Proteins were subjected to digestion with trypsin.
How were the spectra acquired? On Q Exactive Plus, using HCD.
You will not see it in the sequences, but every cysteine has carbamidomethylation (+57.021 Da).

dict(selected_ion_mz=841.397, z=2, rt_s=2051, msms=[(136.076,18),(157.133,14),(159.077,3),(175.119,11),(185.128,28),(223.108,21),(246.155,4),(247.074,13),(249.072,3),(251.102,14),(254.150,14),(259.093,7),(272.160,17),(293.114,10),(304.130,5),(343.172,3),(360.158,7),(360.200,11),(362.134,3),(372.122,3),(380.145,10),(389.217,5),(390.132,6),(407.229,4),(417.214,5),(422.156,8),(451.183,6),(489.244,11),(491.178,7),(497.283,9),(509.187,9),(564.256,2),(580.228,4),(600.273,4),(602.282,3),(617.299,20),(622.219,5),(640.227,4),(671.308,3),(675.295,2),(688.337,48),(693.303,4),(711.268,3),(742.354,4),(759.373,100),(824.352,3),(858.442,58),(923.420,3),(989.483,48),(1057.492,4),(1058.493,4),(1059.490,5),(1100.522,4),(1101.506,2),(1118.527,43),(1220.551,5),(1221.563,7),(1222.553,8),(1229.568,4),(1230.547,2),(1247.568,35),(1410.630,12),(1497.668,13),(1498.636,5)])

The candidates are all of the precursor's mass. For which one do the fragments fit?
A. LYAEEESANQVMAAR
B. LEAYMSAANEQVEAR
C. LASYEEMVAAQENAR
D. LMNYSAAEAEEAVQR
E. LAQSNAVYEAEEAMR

C; LASYEEMVAAQENAR.

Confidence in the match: almost certain
Ions assigned: 136.08 = imm(Y); 157.13 = a2; 159.08 = int AS; 175.12 = y1; 185.13 = b2; 223.11 = int SY-CO; 246.16 = y2; 251.10 = int SY; 254.15 = b3-H2O; 259.09 = int EE; 272.16 = b3; 293.11 = int YE; 343.17 = y3-NH3; 360.16 = int EMV; 360.20 = y3; 362.13 = int SYE-H2O; 372.12 = int EEM-H2O; 380.15 = int SYE; 390.13 = int EEM; 417.21 = b4-H2O; 422.16 = int YEE; 451.18 = int ASYE; 489.24 = y4; 509.19 = int SYEE; 600.27 = y5-NH3; 617.30 = y5; 671.31 = y6-NH3; 675.30 = b6-H2O; 688.34 = y6; 693.30 = b6; 742.35 = y7-NH3; 759.37 = y7; 824.35 = b7; 858.44 = y8; 923.42 = b8; 989.48 = y9; 1100.52 = y10-H2O; 1101.51 = y10-NH3; 1118.53 = y10; 1229.57 = y11-H2O; 1230.55 = y11-NH3; 1247.57 = y11; 1410.63 = y12; 1497.67 = y13